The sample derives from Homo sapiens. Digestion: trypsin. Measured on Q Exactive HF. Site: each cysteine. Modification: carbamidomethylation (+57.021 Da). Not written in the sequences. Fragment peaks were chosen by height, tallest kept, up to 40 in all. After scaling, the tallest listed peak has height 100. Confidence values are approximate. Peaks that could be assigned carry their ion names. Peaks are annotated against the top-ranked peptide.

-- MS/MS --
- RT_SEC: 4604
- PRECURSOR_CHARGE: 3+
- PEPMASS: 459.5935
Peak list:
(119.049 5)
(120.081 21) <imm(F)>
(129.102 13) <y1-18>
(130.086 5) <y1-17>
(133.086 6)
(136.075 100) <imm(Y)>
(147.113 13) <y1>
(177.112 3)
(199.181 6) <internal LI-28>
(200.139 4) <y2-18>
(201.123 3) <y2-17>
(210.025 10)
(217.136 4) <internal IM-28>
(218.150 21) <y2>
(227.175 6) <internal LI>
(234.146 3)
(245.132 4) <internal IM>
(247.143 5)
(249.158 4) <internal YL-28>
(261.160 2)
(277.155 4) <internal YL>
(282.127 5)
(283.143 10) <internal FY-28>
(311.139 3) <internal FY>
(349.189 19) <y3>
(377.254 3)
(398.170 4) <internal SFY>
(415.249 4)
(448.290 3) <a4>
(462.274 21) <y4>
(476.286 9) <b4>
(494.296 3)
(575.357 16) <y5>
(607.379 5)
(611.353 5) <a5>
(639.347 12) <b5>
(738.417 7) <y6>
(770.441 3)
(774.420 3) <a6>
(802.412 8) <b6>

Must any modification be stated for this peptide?
No.

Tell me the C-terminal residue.
Lysine, K.

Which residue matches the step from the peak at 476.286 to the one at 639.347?
Difference 163.061, in line with tyrosine (Y) (residue mass 163.063).

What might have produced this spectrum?
KLSFYYLIMAK
P(correct): 0.99
Also possible: none found

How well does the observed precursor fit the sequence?
The error is +0.9 ppm, given a calculated m/z of 459.5931.